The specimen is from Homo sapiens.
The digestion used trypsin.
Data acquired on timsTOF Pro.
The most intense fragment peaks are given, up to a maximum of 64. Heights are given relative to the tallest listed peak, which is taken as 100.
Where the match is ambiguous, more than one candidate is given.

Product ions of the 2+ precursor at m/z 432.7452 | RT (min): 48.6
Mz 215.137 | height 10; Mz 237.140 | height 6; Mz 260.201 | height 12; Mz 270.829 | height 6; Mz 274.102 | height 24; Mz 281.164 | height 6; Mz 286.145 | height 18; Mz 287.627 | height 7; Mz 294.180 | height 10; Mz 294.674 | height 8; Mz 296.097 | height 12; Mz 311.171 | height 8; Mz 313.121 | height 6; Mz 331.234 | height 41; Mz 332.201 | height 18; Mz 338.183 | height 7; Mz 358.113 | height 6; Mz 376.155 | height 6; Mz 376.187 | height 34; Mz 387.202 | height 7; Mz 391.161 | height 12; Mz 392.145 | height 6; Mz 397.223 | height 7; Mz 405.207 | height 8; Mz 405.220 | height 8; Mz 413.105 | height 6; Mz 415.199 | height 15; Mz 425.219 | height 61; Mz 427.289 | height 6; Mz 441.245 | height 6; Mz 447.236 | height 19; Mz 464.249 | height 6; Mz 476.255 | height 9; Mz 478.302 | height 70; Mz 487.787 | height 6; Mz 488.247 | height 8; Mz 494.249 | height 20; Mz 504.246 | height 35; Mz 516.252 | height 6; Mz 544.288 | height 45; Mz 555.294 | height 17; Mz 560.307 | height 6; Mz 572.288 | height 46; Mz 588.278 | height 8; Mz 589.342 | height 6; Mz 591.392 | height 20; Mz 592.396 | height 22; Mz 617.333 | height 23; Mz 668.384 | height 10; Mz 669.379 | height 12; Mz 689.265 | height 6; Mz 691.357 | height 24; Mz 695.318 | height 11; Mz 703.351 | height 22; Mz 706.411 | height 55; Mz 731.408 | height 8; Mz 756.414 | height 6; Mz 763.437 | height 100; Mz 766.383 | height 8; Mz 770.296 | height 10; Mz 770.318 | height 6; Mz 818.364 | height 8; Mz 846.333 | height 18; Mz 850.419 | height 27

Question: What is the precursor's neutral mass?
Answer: 863.476 Da, i.e. (m/z − 1.00728) × 2.

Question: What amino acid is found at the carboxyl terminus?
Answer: Lysine, symbol K.

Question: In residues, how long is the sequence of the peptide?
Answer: 8 residues.

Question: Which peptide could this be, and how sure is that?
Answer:
1. TGDLFAIK | near certain, 99%

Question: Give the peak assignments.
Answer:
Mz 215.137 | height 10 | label ?; Mz 237.140 | height 6 | label ?; Mz 260.201 | height 12 | label y2; Mz 270.829 | height 6 | label ?; Mz 274.102 | height 24 | label b3; Mz 281.164 | height 6 | label ?; Mz 286.145 | height 18 | label ?; Mz 287.627 | height 7 | label ?; Mz 294.180 | height 10 | label ?; Mz 294.674 | height 8 | label ?; Mz 296.097 | height 12 | label ?; Mz 311.171 | height 8 | label ?; Mz 313.121 | height 6 | label ?; Mz 331.234 | height 41 | label y3; Mz 332.201 | height 18 | label ?; Mz 338.183 | height 7 | label ?; Mz 358.113 | height 6 | label ?; Mz 376.155 | height 6 | label ?; Mz 376.187 | height 34 | label internal DLF; Mz 387.202 | height 7 | label ?; Mz 391.161 | height 12 | label ?; Mz 392.145 | height 6 | label ?; Mz 397.223 | height 7 | label ?; Mz 405.207 | height 8 | label ?; Mz 405.220 | height 8 | label ?; Mz 413.105 | height 6 | label ?; Mz 415.199 | height 15 | label ?; Mz 425.219 | height 61 | label ?; Mz 427.289 | height 6 | label ?; Mz 441.245 | height 6 | label ?; Mz 447.236 | height 19 | label ?; Mz 464.249 | height 6 | label ?; Mz 476.255 | height 9 | label ?; Mz 478.302 | height 70 | label y4; Mz 487.787 | height 6 | label ?; Mz 488.247 | height 8 | label ?; Mz 494.249 | height 20 | label ?; Mz 504.246 | height 35 | label ?; Mz 516.252 | height 6 | label b5-H2O; Mz 544.288 | height 45 | label ?; Mz 555.294 | height 17 | label ?; Mz 560.307 | height 6 | label ?; Mz 572.288 | height 46 | label ?; Mz 588.278 | height 8 | label ?; Mz 589.342 | height 6 | label ?; Mz 591.392 | height 20 | label y5; Mz 592.396 | height 22 | label ?; Mz 617.333 | height 23 | label ?; Mz 668.384 | height 10 | label ?; Mz 669.379 | height 12 | label ?; Mz 689.265 | height 6 | label ?; Mz 691.357 | height 24 | label ?; Mz 695.318 | height 11 | label ?; Mz 703.351 | height 22 | label ?; Mz 706.411 | height 55 | label y6; Mz 731.408 | height 8 | label ?; Mz 756.414 | height 6 | label ?; Mz 763.437 | height 100 | label y7; Mz 766.383 | height 8 | label ?; Mz 770.296 | height 10 | label ?; Mz 770.318 | height 6 | label ?; Mz 818.364 | height 8 | label ?; Mz 846.333 | height 18 | label ?; Mz 850.419 | height 27 | label ?